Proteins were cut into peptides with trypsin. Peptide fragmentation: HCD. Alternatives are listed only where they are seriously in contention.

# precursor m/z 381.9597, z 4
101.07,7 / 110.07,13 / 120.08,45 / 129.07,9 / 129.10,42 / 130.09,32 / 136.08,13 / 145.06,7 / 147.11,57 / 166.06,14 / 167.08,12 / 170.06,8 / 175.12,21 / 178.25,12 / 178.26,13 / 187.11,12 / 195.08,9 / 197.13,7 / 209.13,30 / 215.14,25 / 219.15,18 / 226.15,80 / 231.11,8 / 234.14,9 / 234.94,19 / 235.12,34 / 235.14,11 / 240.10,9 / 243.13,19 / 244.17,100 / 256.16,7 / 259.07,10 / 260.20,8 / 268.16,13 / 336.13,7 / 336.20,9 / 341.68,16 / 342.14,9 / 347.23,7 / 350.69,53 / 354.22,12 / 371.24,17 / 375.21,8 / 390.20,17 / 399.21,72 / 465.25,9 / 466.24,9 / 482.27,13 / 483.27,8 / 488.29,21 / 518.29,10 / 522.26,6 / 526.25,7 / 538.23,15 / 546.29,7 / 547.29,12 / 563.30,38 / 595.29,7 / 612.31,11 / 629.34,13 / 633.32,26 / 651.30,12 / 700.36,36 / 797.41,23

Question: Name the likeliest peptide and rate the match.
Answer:
#1 KPQQFVPHSESIK | 99%

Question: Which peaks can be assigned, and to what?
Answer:
b2: 226.15
y7²⁺: 399.21
y1: 147.11
y6²⁺: 350.69
immonium F: 120.08
y1-H2O: 129.10
y5: 563.30
y6: 700.36
internal PH: 235.12
y1-NH3: 130.09
b2-NH3: 209.13
b11²⁺: 633.32
y7: 797.41
y7-H2O²⁺: 390.20
y6-H2O²⁺: 341.68
internal PHSES: 538.23
b4: 482.27
immonium H: 110.07
b5: 629.34
b3: 354.22
b5-NH3: 612.31
b3-H2O: 336.20
y12³⁺: 466.24
b4-NH3: 465.25
y2: 260.20
immonium Q: 101.07
y3: 347.23
internal VP: 197.13

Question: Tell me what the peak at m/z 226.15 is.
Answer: Ion: b2. m/z: 226.15. Corresponds to the first 2 residues (KP), charge 1+.